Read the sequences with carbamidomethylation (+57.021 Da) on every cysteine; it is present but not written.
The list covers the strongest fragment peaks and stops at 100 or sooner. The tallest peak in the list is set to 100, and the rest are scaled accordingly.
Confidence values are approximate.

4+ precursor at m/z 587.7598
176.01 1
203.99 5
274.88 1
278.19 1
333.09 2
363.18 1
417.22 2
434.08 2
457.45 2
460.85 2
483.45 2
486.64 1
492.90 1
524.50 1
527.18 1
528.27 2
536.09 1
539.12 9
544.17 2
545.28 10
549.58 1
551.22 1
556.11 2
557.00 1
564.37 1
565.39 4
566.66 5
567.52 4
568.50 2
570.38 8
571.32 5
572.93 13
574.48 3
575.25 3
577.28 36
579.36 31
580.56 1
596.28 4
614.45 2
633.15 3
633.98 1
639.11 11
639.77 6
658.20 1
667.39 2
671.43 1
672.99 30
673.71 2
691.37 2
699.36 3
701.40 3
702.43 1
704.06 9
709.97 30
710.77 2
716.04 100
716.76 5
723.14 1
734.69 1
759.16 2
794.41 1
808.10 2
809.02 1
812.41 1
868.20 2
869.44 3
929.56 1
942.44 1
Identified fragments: 701.40 [y7+], 808.10 [y16++], 539.12 [y16+++], 577.28 [y17+++], 639.11 [y19+++], 672.99 [y20+++], 704.06 [b12++], 579.36 [b16+++], 545.28 [b4-H2O+], 572.93 [b16-H2O+++], 716.04 [y21+++ or b20+++], 702.43 [y7+ isotope]
Likeliest peptide: (+43.01)-CETEGNPHTHEAGALSMAHAGK
Estimated confidence: probable, 85%
Runners-up: something unlisted (unlikely, 15%)
Error: +1.3 ppm
Backbone bonds with an ion: 7 of 21
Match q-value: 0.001
Neutral mass: 2347.010 Da

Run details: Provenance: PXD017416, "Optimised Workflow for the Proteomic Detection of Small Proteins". The specimen is from Bacillus subtilis subsp. subtilis str. 168. The sample: strain: 168 trp+; material: cells; extract: Lys-C digest; method: LTQ Orbitrap Elite, CID. The data were collected using CID fragmentation. Fragment tolerance: 0.5 m/z.